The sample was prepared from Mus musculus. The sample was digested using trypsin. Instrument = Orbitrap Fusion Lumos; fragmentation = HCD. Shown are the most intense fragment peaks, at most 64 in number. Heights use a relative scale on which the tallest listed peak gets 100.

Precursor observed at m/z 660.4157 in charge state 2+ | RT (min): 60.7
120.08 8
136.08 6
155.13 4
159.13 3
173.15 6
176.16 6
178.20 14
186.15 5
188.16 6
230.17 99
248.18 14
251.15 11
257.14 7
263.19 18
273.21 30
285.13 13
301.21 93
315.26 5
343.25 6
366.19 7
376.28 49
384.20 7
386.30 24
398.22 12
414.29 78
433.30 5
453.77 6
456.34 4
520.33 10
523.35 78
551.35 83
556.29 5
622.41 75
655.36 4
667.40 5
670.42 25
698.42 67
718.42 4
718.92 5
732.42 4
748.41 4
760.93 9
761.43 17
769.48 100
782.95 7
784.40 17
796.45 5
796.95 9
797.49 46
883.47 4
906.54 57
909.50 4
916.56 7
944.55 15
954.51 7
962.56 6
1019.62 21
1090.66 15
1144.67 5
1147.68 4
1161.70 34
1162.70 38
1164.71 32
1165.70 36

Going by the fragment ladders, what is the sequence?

With m/z 660.4157 and charge 2+, the precursor has a neutral mass of 1318.817 Da.

y ladder from the C-terminus, baseline water + proton = 19.018:
y1 376.28: +357.26 = K(+229.16)
y2 523.35: +147.07 = F
y3 622.41: +99.06 = V
y4 769.48: +147.07 = F
y5 906.54: +137.06 = H
y6 1019.62: +113.08 = L/I
From the final y ion to the whole peptide (MH+): 300.20 = A with the terminal +229.16

b series from the N-terminal end, starting value H+ (1.007):
b1 301.21: +300.20 = A with the terminal +229.16
b2 414.29: +113.08 = L/I
b3 551.35: +137.06 = H
b4 698.42: +147.07 = F
b5 797.49: +99.07 = V
b6 944.55: +147.06 = F
Remaining mass between the last b ion and MH+ - H2O: 357.26 = K(+229.16)

matched_peptide = [+229.1629]-ALHFVFK[+229.1629]; calculated_mass = 1318.817 Da. The masses do not tell L from I, so that choice is not read from the ladders.

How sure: 99%
Peak labels: 376.28 is y1, 523.35 is y2, 622.41 is y3, 769.48 is y4, 906.54 is y5, 453.77 is y5(2+), 1019.62 is y6, 301.21 is b1, 414.29 is b2, 551.35 is b3, 698.42 is b4, 797.49 is b5, 944.55 is b6, 273.21 is a1, 386.30 is a2, 670.42 is a4, 916.56 is a6, 251.15 is int LH, 257.14 is int HF-CO, 285.13 is int HF, 384.20 is int HFV, 398.22 is int LHF, 120.08 is imm(F), 230.17 is tag ion